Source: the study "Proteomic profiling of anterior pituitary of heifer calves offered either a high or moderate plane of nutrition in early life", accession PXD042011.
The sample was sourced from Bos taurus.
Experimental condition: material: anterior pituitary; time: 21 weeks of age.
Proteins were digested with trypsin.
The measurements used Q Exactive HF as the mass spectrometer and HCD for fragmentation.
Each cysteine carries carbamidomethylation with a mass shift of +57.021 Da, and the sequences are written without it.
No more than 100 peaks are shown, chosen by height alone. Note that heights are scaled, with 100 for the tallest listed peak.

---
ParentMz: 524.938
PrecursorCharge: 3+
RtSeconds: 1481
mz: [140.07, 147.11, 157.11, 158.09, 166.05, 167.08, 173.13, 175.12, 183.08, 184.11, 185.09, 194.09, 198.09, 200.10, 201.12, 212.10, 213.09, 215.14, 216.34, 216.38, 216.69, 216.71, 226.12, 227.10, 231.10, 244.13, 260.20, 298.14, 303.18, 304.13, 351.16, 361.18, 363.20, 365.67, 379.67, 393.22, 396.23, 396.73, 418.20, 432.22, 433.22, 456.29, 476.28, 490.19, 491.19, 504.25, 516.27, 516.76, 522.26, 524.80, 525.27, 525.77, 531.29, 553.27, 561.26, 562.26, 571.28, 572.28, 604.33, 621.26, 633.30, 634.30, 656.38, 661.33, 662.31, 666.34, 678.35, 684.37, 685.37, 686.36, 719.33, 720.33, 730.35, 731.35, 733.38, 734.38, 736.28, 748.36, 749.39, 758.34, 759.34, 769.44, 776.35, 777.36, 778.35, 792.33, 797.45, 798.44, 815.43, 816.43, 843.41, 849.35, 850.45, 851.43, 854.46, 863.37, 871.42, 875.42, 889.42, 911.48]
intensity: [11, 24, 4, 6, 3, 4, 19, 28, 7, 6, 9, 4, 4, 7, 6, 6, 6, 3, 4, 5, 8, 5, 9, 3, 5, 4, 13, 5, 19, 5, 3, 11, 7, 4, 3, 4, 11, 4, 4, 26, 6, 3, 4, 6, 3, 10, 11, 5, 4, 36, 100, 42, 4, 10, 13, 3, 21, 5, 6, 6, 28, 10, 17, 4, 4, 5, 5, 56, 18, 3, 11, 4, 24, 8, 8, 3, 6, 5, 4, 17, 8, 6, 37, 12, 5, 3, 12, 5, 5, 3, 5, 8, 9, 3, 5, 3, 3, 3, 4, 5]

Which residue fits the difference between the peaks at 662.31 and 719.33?
That is a gap of 57.02, so it matches glycine (G) (residue mass 57.02).

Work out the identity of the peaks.
175.12 y1; 361.18 y3; 432.22 y4; 561.26 y5; 662.31 y6; 719.33 y7; 776.35 y8; 571.28 b5; 684.37 b6; 797.45 b7; 157.11 y1-H2O; 158.09 y1-NH3; 351.16 y7-H2O++; 758.34 y8-H2O; 379.67 y8-H2O++; 553.27 b5-H2O; 656.38 a6; 562.26 y5 M+1; 685.37 b6 M+1; 759.34 y8-H2O M+1; 777.36 y8 M+1

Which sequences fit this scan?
{"RPETSLLGGTEAGER": "secure, 99%"}

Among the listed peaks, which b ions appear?
b5, b6 and b7.

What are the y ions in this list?
y1, y3, y4, y5, y6, y7 and y8.

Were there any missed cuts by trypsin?
None present.

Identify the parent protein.
Neurosecretory protein VGF (VGF, P86435), residues 281 to 295.